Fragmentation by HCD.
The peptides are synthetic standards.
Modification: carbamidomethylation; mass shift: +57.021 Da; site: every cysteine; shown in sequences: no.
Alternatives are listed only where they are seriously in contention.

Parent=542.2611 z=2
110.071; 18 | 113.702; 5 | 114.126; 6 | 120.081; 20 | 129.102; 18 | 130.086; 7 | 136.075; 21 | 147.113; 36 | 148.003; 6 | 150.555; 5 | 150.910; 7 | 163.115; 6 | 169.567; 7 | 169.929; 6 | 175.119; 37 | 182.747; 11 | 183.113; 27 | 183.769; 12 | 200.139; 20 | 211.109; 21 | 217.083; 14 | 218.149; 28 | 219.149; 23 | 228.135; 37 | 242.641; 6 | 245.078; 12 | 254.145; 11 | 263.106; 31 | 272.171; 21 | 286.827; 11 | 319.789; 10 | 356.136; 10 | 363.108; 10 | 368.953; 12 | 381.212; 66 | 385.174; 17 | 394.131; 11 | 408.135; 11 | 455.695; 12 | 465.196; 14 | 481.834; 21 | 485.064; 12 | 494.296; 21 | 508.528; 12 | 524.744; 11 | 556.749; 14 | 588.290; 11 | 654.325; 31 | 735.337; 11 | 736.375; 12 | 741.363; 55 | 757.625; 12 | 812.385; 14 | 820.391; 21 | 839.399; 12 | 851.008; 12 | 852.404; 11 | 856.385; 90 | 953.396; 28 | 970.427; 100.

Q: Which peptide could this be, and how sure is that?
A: LNDSCIYAK
Estimated probability: 0.99

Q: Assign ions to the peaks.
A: 129.102 y1-H2O; 130.086 y1-NH3; 136.075 imm. Y; 147.113 y1; 200.139 a2; 211.109 b2-NH3; 218.149 y2; 228.135 b2; 381.212 y3; 494.296 y4; 654.325 y5; 741.363 y6; 856.385 y7; 953.396 y8-NH3; 970.427 y8

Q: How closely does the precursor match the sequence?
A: Taking 542.2606 as the calculated m/z, the error equals +0.9 ppm.